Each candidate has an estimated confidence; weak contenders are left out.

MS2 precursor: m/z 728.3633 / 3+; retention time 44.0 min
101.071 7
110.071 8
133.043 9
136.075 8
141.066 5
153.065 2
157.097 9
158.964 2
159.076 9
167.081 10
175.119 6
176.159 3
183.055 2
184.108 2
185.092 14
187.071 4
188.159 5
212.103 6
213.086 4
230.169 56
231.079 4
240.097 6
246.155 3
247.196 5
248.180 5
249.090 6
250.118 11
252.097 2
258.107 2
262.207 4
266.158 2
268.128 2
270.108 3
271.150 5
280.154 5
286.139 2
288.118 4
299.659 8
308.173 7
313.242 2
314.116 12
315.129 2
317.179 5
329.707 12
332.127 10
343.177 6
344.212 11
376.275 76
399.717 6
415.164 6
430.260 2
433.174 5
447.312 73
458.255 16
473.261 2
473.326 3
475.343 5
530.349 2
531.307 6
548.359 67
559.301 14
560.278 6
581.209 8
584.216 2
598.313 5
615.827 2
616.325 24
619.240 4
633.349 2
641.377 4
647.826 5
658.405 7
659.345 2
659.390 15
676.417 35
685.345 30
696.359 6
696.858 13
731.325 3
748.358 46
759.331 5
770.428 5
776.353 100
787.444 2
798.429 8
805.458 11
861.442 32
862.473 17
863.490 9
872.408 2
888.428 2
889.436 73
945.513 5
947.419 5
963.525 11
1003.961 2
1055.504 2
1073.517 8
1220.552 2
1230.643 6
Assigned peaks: b5 (776.353), y1 (376.275), b6 (889.436), y2 (447.312), y3 (548.359), whole tag (230.169), a5 (748.358), y4 (676.417), a6 (861.442), b4 (616.325), y6 (862.473), b2 (458.255), y4-NH3 (659.390), b3 (559.301), internal PS (185.092), internal PSM(ox)-H2O (314.116), y4-H2O(2+) (329.707), y5 (805.458), y7 (963.525), b1 (344.212), internal PS-H2O (167.081), internal PSM(ox) (332.127), internal TG (159.076), Imm-C(cam) (133.043), internal PS-CO (157.097), b8 (1073.517), Imm-Q (101.071), y4-H2O (658.405), internal EQ-H2O (240.097), internal M(ox)T (249.090), a3 (531.307), y10-CH4SO (1230.643), internal PSM(ox)T (433.174), y7-H2O (945.513), b5-NH3 (759.331), y10(2+) (647.826), internal TG-H2O (141.066), b4-H2O (598.313), internal PSM(ox)TGE (619.240), internal M(ox)T-H2O (231.079), internal TGE (288.118), internal GE (187.071), internal TGE-H2O (270.108), y10-CH4SO(2+) (615.827), y7-H2O(2+) (473.261), y3-H2O (530.349), y5-H2O (787.444), internal EQ (258.107), internal GEQ (315.129), a2 (430.260), b9 (1220.552), b6-NH3 (872.408), b8-H2O (1055.504)
Call: (tmt)-NNTGC(cam)LPSM(ox)TGEQTAK(tmt) [confident]
PTMs: a TMT 6/10/11-plex tag on the N-terminus, carbamidomethylation on C5, oxidation on M9 and a TMT 6/10/11-plex tag on K16
Theoretical neutral mass: 2182.0764 Da
Backbone bonds with an ion: 14 of 15
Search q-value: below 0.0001
Protein's organism: Mus musculus
Observed mass: 2182.068 Da

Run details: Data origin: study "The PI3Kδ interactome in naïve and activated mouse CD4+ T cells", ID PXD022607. Sample: Mus musculus. Sample conditions: material: CD4+ T cell blasts; extract: streptavidin affinity purification; mixed: p110δ-AviTag vs control pull-down, unstimulated vs TCR-stimulated. Digested with trypsin. Fragmentation by HCD; spectra measured on Q Exactive Plus.